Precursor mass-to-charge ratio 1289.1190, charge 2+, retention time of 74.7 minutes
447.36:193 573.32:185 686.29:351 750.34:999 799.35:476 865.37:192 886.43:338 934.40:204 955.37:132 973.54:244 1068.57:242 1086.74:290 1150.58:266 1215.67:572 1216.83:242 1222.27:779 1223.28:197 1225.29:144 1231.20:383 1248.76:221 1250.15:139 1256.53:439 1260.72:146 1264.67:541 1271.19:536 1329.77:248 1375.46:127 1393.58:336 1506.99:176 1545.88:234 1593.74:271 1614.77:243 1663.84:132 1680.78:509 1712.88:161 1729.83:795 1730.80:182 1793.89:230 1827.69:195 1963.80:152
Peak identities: y2 at 447.36; y5 at 750.34; y6 at 865.37; y9 at 1248.76; b4 at 573.32; b5 at 686.29; b6 at 799.35; b7 at 886.43; b8 at 973.54; b9 at 1086.74; b10 at 1215.67; b11 at 1329.77; b13 at 1545.88; b14 at 1712.88; b15 at 1827.69; y7-H3PO4 at 934.40; y9-H3PO4 at 1150.58; y10-H3PO4 at 1264.67; y11-H3PO4 at 1393.58; y13-H3PO4 at 1593.74; y14-H3PO4 at 1680.78; y15-H3PO4 at 1793.89; y17-H3PO4 at 1963.80; b8-H2O at 955.37; b9-H2O at 1068.57; b14-H3PO4 at 1614.77; b15-H3PO4 at 1729.83; b10 isotope at 1216.83; b15-H3PO4 isotope at 1730.80
Putative peptide: [+229.1629]-ASQGLLSSIENSES[+79.9663]DSSEAK[+229.1629]
Certainty: fairly confident, 90%
Runners-up: [+229.1629]-ASQGLLSSIENS[+79.9663]ESDSSEAK[+229.1629] (doubtful, 5%)
Localization is not certain.
Modifications: a TMT 6/10/11-plex tag on the N-terminus, phosphorylation on S14 and a TMT 6/10/11-plex tag on K20 | Chemical formula: C97[13C]8H176N25[15N]2O45P | Monoisotopic mass: 2576.2260 Da | Intensity explained: 74% | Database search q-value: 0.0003 | Protein match: Telomere-associated protein RIF1 (RIF1, Q5UIP0) | Position in protein: 1541-1560 | Organism: Homo sapiens | Measured neutral mass: 2576.223 Da | Residues the ladder does not order: A1-G4, S12-E13, S16-E18, A19-K20

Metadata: Taxonomy: Homo sapiens. Sample details: strain: HEK293T; material: cells; extract: phosphopeptide enrichment (Fe-NTA); fraction: 5. The protein sample was treated with trypsin for digestion. The instrument in this experiment was Orbitrap Fusion Lumos; ions were fragmented by CID. Fragment m/z values are accurate only to about 0.5.